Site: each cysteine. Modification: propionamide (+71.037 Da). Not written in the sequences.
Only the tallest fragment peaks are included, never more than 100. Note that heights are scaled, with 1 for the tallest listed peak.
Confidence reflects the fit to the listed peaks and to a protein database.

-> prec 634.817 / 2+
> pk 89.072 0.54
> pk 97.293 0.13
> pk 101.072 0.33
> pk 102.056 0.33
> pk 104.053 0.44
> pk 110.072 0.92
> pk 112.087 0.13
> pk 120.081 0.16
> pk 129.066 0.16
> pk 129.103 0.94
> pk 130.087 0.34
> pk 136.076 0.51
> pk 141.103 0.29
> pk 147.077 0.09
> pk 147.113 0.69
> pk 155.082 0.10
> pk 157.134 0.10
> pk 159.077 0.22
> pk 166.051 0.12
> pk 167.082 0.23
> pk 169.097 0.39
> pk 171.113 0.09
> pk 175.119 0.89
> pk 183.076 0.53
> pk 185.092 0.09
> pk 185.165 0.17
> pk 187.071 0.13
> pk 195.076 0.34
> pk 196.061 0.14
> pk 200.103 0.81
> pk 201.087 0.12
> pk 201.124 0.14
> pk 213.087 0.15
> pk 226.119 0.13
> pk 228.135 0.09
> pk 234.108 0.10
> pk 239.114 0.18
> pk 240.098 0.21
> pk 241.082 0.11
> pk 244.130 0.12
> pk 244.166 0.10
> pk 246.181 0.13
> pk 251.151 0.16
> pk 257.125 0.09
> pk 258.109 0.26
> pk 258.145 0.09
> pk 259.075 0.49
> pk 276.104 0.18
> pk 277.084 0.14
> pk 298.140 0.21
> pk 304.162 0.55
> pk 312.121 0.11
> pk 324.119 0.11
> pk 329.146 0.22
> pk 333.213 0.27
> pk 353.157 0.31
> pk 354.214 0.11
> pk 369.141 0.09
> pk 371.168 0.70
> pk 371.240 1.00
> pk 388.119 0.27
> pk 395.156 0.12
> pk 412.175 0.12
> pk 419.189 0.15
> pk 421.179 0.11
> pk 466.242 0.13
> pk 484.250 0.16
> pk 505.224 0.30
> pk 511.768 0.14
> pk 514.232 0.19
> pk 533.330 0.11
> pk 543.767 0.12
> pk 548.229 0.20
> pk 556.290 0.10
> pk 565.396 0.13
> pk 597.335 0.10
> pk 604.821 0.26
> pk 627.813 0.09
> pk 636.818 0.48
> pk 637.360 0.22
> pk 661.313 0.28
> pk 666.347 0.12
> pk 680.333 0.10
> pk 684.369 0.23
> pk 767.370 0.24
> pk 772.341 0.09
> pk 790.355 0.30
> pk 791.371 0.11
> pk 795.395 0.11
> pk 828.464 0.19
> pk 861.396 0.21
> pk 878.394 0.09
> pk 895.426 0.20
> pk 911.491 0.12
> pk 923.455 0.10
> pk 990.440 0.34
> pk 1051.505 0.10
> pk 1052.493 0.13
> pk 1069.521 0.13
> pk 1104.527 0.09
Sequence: AQEQQSLIHTN (prob. 99%)
Chemical formula: C52H85N17O20; Calculated monoisotopic mass: 1267.6157 Da; Precursor neutral mass: 1267.619 Da; Cleavage: one end was not made by the enzyme; Stretches of unproven order: A1-Q2, T10-N11
Peak identities:
imm H 110.072
b2 200.103
y3 371.168
b2-NH3 183.076
imm E 102.056
imm Q 101.072
y3-H2O 353.157
b7-H2O 767.370
y6 684.369
b3 329.146
y4 484.250
y4-H2O 466.242
y9 1069.521
y9-NH3 1052.493
y6-H2O 666.347
b3-NH3 312.121
y7-NH3 795.395
y5 597.335
y8-NH3 923.455
y2 234.108
y9-H2O 1051.505

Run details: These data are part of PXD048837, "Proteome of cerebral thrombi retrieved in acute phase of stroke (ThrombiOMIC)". The sample under study is from Homo sapiens. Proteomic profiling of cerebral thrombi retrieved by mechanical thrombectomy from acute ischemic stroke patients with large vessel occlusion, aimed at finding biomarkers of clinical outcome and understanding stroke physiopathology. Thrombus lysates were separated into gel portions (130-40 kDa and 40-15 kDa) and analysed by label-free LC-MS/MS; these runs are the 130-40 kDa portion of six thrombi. Recorded for this sample: material: cerebral thrombus; clinical group: acute ischemic stroke with large vessel occlusion; treatment: mechanical thrombectomy; extract: gel portion 130-40 kDa, in-gel tryptic digest. The sample was digested using trypsin. Precursors were fragmented using HCD; instrument: Q Exactive.